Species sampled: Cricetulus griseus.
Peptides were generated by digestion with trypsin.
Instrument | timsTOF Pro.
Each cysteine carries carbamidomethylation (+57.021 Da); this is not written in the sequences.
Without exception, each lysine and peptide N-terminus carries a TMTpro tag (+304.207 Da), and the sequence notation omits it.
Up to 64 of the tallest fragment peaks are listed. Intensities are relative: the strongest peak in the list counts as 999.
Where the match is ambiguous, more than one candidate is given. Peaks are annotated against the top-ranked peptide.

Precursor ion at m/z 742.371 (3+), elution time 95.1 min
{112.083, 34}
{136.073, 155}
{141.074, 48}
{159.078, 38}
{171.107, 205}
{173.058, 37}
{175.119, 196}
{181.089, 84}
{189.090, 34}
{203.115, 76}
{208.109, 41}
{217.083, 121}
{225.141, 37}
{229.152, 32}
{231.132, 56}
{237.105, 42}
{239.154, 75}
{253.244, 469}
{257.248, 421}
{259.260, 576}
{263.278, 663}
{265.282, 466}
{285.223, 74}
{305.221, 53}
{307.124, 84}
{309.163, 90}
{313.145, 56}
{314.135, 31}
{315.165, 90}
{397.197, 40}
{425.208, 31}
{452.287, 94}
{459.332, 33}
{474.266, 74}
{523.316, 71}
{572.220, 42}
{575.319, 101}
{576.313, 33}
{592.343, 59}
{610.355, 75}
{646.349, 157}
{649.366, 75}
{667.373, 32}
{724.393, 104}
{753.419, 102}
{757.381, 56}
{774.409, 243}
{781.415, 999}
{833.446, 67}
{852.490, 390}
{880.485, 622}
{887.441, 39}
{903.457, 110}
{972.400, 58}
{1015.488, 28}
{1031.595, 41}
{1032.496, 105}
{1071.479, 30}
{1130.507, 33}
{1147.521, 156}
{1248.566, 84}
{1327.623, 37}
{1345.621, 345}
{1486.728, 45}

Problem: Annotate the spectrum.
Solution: y1 +R 175.12, y4 +GLE 474.27, y5 +T 575.32, y6 +A 646.35, y7 +Q 774.41, y8 +E 903.46, y9 +E 1032.50, y10 +D 1147.52, y11 +T 1248.57, y12 +P 1345.62, b1 +F 452.29, b2 +A 523.32, b3 +S 610.36, b4 +G 667.37, b5 +G 724.39, b6 +G 781.42, b7 +V 880.49, y6-17^2+ 315.17, y7-17 757.38, y10-17 1130.51, y12-18 1327.62, b3-18 592.34, b4-18 649.37, a6 753.42, a7 852.49, int AS 159.08, int TD 217.08, int PTD 314.14, int PTDEE 572.22

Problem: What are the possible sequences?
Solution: FASGGGVPTDEEQATGLER [very strong]

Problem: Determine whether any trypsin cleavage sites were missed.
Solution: No, none.

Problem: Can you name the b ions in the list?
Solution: b1, b2, b3, b4, b5, b6 and b7.

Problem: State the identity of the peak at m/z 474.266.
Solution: The peak at m/z 474.266 belongs to y4, i.e. the last 4 residues (GLER), charge 1+.

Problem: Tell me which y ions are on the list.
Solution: y1, y4, y5, y6, y7, y8, y9, y10, y11 and y12.